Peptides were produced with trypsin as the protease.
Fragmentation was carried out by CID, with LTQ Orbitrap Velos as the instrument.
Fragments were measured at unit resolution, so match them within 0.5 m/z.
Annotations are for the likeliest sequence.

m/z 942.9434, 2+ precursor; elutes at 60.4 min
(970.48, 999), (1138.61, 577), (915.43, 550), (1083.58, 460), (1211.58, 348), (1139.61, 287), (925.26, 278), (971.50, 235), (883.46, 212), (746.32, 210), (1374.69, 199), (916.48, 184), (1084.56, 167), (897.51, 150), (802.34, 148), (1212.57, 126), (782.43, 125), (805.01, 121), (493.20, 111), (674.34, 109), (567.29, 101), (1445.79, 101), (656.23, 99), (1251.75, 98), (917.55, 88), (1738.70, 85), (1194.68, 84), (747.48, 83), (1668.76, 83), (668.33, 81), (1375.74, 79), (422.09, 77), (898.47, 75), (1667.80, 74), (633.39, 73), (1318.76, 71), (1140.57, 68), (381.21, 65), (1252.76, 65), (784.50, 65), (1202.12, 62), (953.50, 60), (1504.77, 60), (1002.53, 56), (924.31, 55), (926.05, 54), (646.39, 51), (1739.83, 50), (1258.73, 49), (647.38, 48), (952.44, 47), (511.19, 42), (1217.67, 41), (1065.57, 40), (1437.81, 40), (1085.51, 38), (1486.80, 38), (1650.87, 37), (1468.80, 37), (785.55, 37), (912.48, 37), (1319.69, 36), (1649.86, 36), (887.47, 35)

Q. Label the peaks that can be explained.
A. y_3+ (381.21); y_4+ (567.29); y_5+ (668.33); y_6+ (782.43); y_7+ (883.46); y_8+ (970.48); y_9+ (1083.58); y_10+ (1211.58); y_11+ (1374.69); y_12+ (1445.79); y_13++ (805.01); b_4+ (511.19); b_5+ (674.34); b_6+ (802.34); b_7+ (915.43); b_8+ (1002.53); b_10+ (1217.67); b_11+ (1318.76); b_12+ (1504.77); b_13+ (1667.80); b_14+ (1738.70); y_8-H2O+ (952.44); y_8-NH3+ (953.50); y_9-H2O+ (1065.57); y_10-NH3+ (1194.68); b_3-H2O+ (422.09); b_4-H2O+ (493.20); b_5-H2O+ (656.23); b_6-H2O+ (784.50); b_7-H2O+ (897.51); b_12-H2O+ (1486.80); b_13-H2O+ (1649.86); a_5+ (646.39); a_7+ (887.47); b_6-H2O+ M+1 (785.55); b_7+ M+1 (916.48); y_8+ M+1 (971.50); y_9+ M+1 (1084.56); y_10+ M+1 (1212.57); b_11+ M+1 (1319.69); y_11+ M+1 (1375.74); b_13+ M+1 (1668.76); b_14+ M+1 (1739.83)

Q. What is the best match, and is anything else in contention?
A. EFYAYQISTNTWYAK
Probability: 0.99
Lower-ranked matches: none found

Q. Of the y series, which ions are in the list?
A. y3, y4, y5, y6, y7, y8, y9, y10, y11, y12 and y13.

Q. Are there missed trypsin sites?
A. Zero missed sites.

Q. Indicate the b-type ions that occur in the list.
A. b4, b5, b6, b7, b8, b10, b11, b12, b13 and b14.